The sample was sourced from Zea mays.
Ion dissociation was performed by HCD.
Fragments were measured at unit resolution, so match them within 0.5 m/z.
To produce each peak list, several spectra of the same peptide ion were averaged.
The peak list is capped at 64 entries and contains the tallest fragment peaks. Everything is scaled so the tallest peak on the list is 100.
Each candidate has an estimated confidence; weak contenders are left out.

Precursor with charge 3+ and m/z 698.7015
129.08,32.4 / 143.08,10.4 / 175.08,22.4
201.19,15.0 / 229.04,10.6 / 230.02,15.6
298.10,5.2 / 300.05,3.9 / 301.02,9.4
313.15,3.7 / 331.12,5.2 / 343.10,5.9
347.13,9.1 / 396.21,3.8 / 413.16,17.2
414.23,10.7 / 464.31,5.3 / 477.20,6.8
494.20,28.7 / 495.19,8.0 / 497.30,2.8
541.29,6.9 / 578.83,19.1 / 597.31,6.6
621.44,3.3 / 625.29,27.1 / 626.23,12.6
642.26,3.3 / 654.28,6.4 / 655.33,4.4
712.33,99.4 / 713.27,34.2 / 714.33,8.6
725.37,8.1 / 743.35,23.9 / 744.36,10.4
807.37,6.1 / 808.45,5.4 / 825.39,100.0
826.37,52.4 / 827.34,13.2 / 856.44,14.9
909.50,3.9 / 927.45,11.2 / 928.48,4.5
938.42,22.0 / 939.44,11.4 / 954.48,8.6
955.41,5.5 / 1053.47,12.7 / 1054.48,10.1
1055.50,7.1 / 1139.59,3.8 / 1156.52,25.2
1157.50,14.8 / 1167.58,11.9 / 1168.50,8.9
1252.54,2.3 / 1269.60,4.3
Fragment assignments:
y1: 175.08
y2-NH3: 229.04
b3: 331.12
y3: 347.13
y7++: 413.16
b9++: 464.31
y4-NH3: 477.20
y4: 494.20
y4 13C: 495.19
b5-H2O: 497.30
b11++: 578.83
y5: 625.29
y5 13C: 626.23
y6: 712.33
y6 13C: 713.27
b7: 743.35
b7 13C: 744.36
y7-H2O: 807.37
y7: 825.39
y7 13C: 826.37
b8: 856.44
b9-H2O: 909.50
b9: 927.45
b9 13C: 928.48
y8: 938.42
y8 13C: 939.44
y9: 1053.47
y9 13C: 1054.48
b11-NH3: 1139.59
b11: 1156.52
b11 13C: 1157.50
y10: 1167.58
y10 13C: 1168.50
b12-NH3: 1252.54
b12: 1269.60
Best hit: TTKPSLDLANDILSMFTAR 99%
Backbone bonds with an ion: 12 of 18